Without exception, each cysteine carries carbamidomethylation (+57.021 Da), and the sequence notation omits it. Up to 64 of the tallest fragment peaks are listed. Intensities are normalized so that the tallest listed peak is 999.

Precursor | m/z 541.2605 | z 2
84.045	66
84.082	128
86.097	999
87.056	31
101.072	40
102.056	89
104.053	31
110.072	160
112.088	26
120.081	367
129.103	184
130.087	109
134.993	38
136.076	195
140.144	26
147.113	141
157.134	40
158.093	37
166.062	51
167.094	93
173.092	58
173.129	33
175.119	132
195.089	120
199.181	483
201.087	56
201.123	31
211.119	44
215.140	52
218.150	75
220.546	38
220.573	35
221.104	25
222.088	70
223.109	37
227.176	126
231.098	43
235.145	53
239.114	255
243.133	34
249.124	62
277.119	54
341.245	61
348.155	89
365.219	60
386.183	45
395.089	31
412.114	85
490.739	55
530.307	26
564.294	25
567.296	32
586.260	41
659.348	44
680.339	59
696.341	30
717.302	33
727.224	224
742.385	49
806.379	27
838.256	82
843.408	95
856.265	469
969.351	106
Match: THFEAMFAK
Reliability: 0.99
Competing matches: none in contention
Modified residues: none
Formula: C50H72N12O13S
Mass error: +0.2 ppm
Measured neutral mass: 1080.506 Da
Order taken from the database: none
Labelled peaks: y1 147.113, y2 218.150, y3 365.219, y5 567.296, y6 696.341, y7 843.408, y8²⁺ 490.739, b2 239.114, b3 386.183, b5 586.260, b6 717.302, y1-H2O 129.103, y1-NH3 130.087, y2-NH3 201.123, b2-H2O 221.104, a2 211.119, FEA internal 348.155, imm. E-H2O 84.045, imm. K-NH3 84.082, imm. E 102.056, imm. M 104.053, imm. H 110.072, imm. F 120.081

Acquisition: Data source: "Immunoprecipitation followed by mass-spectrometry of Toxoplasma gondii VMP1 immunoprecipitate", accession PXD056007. This sample is of Toxoplasma gondii RH origin. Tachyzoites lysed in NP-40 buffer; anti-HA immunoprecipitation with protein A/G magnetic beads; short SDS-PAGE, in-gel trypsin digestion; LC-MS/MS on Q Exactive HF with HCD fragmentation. Conditions of this sample: strain: RH TIR1; material: tachyzoites grown in human foreskin fibroblasts; genotype: VMP1 auxin-inducible degron, HA-tagged; treatment: no auxin (IAA); time: 48 h post-infection; extract: anti-HA immunoprecipitate. The digesting enzyme was trypsin. Acquired on Q Exactive HF with HCD.